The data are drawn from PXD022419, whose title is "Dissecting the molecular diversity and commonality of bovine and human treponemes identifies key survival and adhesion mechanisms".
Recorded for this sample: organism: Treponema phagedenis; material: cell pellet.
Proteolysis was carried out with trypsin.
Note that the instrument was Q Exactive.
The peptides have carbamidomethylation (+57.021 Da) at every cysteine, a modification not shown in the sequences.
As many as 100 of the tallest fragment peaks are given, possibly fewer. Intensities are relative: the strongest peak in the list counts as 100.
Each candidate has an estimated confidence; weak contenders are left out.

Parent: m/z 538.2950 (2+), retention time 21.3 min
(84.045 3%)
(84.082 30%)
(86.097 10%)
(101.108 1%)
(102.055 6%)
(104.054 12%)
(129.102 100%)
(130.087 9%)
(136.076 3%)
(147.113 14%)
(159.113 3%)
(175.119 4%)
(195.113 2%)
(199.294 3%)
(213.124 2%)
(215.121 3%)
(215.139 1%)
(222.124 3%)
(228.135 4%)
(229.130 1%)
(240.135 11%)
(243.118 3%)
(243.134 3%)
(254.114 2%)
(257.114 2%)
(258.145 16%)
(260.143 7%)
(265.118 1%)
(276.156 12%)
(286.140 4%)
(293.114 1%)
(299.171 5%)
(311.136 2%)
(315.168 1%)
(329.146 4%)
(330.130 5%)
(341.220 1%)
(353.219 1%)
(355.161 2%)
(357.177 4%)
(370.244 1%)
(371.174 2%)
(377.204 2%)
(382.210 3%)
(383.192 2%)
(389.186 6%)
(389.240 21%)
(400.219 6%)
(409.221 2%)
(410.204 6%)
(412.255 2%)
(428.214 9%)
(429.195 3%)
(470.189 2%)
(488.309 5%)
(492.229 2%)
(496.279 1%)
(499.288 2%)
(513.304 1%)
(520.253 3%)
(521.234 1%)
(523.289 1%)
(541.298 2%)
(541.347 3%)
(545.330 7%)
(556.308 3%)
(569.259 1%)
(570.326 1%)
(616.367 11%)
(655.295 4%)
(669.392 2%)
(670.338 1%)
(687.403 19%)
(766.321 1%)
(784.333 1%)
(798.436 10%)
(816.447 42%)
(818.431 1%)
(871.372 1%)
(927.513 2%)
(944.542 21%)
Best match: MKEAAGVIEK (99%)
Modifications: none; Elemental formula: C46H82N12O15S; Calculated monoisotopic mass: 1074.5743 Da; Precursor mass error: +1.0 ppm; Share of listed intensity explained: 76%; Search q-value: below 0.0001; Observed mass: 1074.575 Da; Stretches of unproven order: none
Ion assignments:
147.113 y1 +K
276.156 y2 +E
389.240 y3 +I
488.309 y4 +V
545.330 y5 +G
616.367 y6 +A
687.403 y7 +A
816.447 y8 +E
944.542 y9 +K
260.143 b2 +MK
389.186 b3 +E
129.102 y1-H2O
130.087 y1-NH3
258.145 y2-H2O
669.392 y7-H2O
798.436 y8-H2O
927.513 y9-NH3
243.118 b2-NH3
371.174 b3-H2O
215.139 IE-CO internal
228.135 AGV internal
243.134 IE internal
299.171 AAGV internal
329.146 EAAG internal
341.220 AGVI internal
400.219 KEAA internal
84.045 imm(E-H2O)
84.082 imm(K-NH3)
86.097 imm(L/I)
101.108 imm(K)
102.055 imm(E)
104.054 imm(M)
Further peaks fit a co-eluting peptide: KQIEASSSEYDTEK (3+, m/z 538.92): b3 370.244, y3 377.204, y4 492.229, b4 499.288, b5 570.326, y5 655.295, y6 784.333, y7 871.372